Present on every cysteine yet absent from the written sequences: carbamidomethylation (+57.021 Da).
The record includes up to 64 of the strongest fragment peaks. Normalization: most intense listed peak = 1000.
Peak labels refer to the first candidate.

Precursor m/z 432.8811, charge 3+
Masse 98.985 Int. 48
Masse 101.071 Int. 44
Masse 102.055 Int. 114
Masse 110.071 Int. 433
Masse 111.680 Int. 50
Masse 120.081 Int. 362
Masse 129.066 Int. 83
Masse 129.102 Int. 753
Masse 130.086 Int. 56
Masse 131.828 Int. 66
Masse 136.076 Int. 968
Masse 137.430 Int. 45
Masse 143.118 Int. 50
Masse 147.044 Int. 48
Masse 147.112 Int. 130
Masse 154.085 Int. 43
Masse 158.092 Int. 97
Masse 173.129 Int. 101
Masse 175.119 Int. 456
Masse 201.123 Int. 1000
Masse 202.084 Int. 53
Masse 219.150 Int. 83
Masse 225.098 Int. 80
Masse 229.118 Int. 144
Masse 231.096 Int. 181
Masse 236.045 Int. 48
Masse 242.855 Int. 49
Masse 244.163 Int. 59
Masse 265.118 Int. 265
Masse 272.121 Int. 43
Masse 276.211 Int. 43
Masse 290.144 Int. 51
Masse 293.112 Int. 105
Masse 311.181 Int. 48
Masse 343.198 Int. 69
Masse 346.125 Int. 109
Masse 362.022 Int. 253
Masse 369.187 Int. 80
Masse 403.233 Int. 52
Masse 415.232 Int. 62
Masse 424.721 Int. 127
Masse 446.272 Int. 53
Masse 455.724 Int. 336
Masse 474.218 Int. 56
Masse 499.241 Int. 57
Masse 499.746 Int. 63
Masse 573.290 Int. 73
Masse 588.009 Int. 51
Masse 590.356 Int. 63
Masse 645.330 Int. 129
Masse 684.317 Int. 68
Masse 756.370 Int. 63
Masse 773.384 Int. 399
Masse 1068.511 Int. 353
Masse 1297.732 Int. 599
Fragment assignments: 101.071 is imm Q | 110.071 is imm H | 158.092 is y1-NH3 | 175.119 is y1 | 201.123 is a2 | 229.118 is b2 | 290.144 is y2 | 403.233 is y3 | 455.724 is y7 2+ | 499.241 is y8 2+ | 499.746 is y8 2+ iso1 | 645.330 is y5 | 756.370 is y6-NH3 | 773.384 is y6 | 1068.511 is y9
ID: DLASHQNQLDR
Assignment confidence: high, 99%
Mods: none
Molecular formula: C52H85N19O20
Calculated mass: 1295.6218 Da
Mass error: -0.3 ppm
Matched intensity: 39%
Cleavages seen: 8 of 10
Neutral mass: 1295.621 Da
Termini: one end was not made by the enzyme
Order not fixed by the main ion series: D1-L2, N7-Q8

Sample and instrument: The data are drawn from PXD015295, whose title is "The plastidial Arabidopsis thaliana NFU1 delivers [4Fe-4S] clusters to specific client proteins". The sample material stems from Arabidopsis thaliana. The protease used was trypsin. Measurements were performed with Q Exactive as the instrument. Processing: isotope clusters collapsed and converted to charge 1; other peaks left as measured.